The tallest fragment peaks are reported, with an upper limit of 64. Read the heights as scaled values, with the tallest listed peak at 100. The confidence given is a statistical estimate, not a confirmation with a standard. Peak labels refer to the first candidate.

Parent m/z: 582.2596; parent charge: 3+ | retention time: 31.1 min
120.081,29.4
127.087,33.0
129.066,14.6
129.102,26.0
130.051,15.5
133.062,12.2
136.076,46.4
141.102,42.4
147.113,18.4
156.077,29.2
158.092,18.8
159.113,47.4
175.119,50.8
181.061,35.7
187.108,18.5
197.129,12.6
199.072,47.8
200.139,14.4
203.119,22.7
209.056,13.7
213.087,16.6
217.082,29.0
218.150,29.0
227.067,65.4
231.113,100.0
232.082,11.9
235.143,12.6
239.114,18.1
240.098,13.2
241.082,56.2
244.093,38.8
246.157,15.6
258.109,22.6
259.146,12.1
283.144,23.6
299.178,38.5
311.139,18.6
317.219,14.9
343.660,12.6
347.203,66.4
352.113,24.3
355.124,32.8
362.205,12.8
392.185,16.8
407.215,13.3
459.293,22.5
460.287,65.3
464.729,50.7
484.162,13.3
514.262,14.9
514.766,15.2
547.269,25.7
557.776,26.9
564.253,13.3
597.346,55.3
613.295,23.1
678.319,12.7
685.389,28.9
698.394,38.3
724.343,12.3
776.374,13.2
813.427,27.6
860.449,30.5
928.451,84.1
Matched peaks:
175.119 y1 +R
246.157 y2 +A
347.203 y3 +T
460.287 y4 +I
597.346 y5 +H
299.178 y5²⁺
698.394 y6 +T
813.427 y7 +D
407.215 y7²⁺
928.451 y8 +D
464.729 y8²⁺
514.262 y9²⁺ +V
557.776 y10²⁺ +S
158.092 y1-NH3
613.295 y11-H2O²⁺
227.067 b2-H2O
355.124 b3-H2O
484.162 b4-H2O
217.082 a2
159.113 int(SV-CO)
187.108 int(SV)
239.114 int(TH)
240.098 int(QE-H2O)
244.093 int(DQ)
258.109 int(QE)
514.766 y9²⁺ M+1
Best candidate: EDQEESVDDTHITAR (99%)
Modified residues: none | Chemical formula: C69H109N21O32 | Theoretical neutral mass: 1743.7548 Da | Intensity explained: 49% | Cleavages seen: 10 of 14 | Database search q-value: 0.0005 | Protein match: DNA replication licensing factor MCM7 (MCM7, F2TZZ7) | Location: 594-608 | Organism: Salpingoeca rosetta | Residues the ladder does not order: E1-E5

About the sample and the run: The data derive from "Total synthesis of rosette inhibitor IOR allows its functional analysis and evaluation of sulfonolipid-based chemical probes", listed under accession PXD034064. The protease used was trypsin.